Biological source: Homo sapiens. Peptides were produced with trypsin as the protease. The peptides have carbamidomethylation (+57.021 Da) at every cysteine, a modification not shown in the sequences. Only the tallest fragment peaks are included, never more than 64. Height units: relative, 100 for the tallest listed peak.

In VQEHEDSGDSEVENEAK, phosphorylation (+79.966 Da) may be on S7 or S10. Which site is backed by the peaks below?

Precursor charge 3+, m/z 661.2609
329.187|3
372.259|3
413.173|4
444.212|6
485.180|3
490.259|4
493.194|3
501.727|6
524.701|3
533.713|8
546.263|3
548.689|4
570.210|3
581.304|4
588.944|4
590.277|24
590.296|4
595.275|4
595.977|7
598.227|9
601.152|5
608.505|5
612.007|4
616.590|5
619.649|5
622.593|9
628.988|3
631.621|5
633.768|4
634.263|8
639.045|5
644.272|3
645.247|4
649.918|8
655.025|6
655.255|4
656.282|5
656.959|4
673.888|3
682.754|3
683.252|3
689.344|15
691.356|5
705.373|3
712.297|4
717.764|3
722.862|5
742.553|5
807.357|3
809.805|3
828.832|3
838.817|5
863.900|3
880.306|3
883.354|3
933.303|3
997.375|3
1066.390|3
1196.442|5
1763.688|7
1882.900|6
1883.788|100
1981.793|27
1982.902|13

b7^2+ at 413.173, y8^2+ at 493.194 and b9 at 997.375 will fit S10 but will not fit S7. The modification is located at S10, i.e. VQEHEDSGDS[Phospho]EVENEAK.

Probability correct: 0.98
Identified fragments: 329.187 a3; 413.173 b7^2+; 444.212 y4-NH3; 493.194 y8^2+; 501.727 y9-H3PO4^2+; 533.713 b10-H3PO4^2+; 570.210 y10-H2O^2+; 590.277 y5; 598.227 b11-H3PO4^2+; 655.255 parent-H2O^3+; 689.344 y6; 828.832 y15-H3PO4^2+; 997.375 b9; 1066.390 b10-H3PO4